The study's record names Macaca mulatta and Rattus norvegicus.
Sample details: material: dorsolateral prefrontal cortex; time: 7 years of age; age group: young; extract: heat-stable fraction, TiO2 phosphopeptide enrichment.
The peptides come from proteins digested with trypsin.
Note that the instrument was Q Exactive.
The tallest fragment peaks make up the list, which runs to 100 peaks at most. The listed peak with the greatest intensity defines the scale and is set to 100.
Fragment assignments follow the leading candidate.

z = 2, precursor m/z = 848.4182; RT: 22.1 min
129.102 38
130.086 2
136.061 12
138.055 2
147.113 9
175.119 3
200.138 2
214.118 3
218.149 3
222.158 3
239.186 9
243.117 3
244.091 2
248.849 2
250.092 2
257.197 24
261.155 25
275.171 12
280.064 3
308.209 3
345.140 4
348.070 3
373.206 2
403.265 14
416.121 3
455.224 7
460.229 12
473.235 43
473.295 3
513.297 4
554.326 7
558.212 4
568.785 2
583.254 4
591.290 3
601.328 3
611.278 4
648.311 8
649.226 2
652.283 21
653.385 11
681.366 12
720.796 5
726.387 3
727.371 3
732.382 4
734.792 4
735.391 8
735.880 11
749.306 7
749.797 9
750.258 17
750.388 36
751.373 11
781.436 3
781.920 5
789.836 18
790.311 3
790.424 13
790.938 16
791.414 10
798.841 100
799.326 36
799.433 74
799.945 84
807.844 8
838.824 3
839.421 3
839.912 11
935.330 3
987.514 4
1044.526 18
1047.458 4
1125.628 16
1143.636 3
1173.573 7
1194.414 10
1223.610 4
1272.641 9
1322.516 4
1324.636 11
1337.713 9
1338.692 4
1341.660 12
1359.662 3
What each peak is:
y1	147.113
y2	261.155
y4	473.235
y5	601.328
y9	987.514
y10	1044.526
y11	1173.573
y12	1272.641
b2	257.197
b11	1223.610
y1-H2O	129.102
y1-NH3	130.086
y4-H2O	455.224
y13-H3PO4	1341.660
b2-H2O	239.186
b5-H3PO4	554.326
b11-H3PO4	1125.628
b13-H3PO4	1337.713
parent-H3PO4(2+)	799.433
parent-NH3(2+)	839.912
Likeliest peptide: KKS(ph)VEGPSTTKPDNK 99%
Modifications: phosphorylation on S3
Monoisotopic mass: 1694.8240 Da
Error: -1.3 ppm
Bond coverage: 9 of 14
Neutral mass: 1694.822 Da
Order taken from the database: P7-T10, P12-D13